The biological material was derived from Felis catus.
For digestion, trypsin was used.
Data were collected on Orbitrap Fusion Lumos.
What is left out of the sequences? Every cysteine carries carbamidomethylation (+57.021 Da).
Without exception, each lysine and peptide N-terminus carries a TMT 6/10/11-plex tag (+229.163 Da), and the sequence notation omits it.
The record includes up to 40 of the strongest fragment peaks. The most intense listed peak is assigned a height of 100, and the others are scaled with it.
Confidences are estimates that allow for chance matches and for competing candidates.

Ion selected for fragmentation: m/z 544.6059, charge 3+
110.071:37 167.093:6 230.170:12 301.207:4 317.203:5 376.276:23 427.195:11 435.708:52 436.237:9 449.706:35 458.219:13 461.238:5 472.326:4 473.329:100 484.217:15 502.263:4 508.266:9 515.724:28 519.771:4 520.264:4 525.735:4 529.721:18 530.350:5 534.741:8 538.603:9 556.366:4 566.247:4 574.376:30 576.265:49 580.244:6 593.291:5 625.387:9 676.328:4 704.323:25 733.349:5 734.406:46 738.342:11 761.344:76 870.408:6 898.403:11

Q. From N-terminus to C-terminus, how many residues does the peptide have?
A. Length: 10 residues.

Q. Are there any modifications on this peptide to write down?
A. None.

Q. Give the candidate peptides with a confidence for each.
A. ACDQGHCTPK
Estimated confidence: 99%

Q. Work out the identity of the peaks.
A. imm H (110.07) | tag ion (230.17) | b1 (301.21) | y1 (376.28) | y5++ (436.24) | b6++ (449.71) | b2 (461.24) | y2 (473.33) | y7-H2O++ (519.77) | y7-NH3++ (520.26) | b7++ (529.72) | precursor-H2O+++ (538.60) | y3-H2O (556.37) | y3 (574.38) | b3 (576.27) | b8++ (580.24) | a4 (676.33) | b4 (704.32) | a5 (733.35) | y4 (734.41) | b5 (761.34) | a6 (870.41) | b6 (898.40)

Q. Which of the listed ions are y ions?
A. y1, y2, y3, y4 and y5.

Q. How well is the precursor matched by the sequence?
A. The error is -0.2 ppm, given a calculated m/z of 544.6060.